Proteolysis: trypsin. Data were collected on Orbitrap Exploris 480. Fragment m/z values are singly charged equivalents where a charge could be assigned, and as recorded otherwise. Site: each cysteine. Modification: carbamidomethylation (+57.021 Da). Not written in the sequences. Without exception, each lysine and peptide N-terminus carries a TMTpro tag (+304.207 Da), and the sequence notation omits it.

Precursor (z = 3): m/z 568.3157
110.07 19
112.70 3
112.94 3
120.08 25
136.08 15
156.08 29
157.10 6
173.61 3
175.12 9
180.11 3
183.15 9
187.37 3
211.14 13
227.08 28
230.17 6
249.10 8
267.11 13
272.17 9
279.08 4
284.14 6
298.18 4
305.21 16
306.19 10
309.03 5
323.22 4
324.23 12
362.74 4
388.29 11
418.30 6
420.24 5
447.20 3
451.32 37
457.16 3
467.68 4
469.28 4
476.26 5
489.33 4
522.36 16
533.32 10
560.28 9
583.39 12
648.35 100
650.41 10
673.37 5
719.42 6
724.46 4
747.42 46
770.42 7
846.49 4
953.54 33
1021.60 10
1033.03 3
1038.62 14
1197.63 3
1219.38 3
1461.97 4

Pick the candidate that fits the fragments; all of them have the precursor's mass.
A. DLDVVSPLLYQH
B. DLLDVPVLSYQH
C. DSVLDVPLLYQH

DLDVVSPLLYQH, candidate A. b and y ions with a match: 11 for A, 5 for B and 8 for C.

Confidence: 0.99
Annotation:
y1 +H 156.08
y2 +Q 284.14
y3 +Y 447.20
y4 +L 560.28
y5 +L 673.37
y6 +P 770.42
b1 +D 420.24
b2 +L 533.32
b3 +D 648.35
b4 +V 747.42
b5 +V 846.49
y2-NH3 267.11
a4 719.42
int(PL-CO) 183.15
int(PL) 211.14
int(SPL) 298.18
int(PLL) 324.23
imm H 110.07
imm Y 136.08
intact tag 305.21